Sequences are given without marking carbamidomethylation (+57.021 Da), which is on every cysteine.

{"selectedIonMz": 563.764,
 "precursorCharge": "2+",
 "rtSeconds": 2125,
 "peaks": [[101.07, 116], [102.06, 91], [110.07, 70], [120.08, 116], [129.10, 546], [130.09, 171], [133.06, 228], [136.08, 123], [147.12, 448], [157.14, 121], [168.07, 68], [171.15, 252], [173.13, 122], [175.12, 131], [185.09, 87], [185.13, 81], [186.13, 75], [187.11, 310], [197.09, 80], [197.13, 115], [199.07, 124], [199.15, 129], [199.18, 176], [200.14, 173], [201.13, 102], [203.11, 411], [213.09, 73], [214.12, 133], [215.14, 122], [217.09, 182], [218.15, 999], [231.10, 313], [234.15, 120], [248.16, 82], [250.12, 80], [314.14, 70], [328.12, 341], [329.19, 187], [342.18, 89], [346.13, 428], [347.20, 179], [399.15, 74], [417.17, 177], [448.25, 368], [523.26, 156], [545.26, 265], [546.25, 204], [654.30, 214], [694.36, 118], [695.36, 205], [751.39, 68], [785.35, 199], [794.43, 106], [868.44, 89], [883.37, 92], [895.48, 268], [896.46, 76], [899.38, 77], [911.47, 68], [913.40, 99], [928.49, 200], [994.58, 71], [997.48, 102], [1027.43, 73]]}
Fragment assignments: y(1) at 147.12, y(2) at 234.15, y(5) at 523.26, y(6) at 654.30, y(7) at 785.35, y(8) at 913.40, b(2) at 214.12, b(3) at 342.18, y(1)-H2O at 129.10, y(1)-NH3 at 130.09, b(2)-NH3 at 197.09, a(2) at 186.13, immonium Q at 101.07
Top candidate: VNQMMSAMSK
Probability: 0.99
Modified residues: none; Calculated mass: 1125.4981 Da; Intensity explained: 22%

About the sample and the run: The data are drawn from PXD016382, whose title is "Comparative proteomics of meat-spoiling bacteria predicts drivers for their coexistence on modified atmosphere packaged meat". Digestion protease: trypsin. Spectra from Q Exactive HF-X, fragmentation method HCD.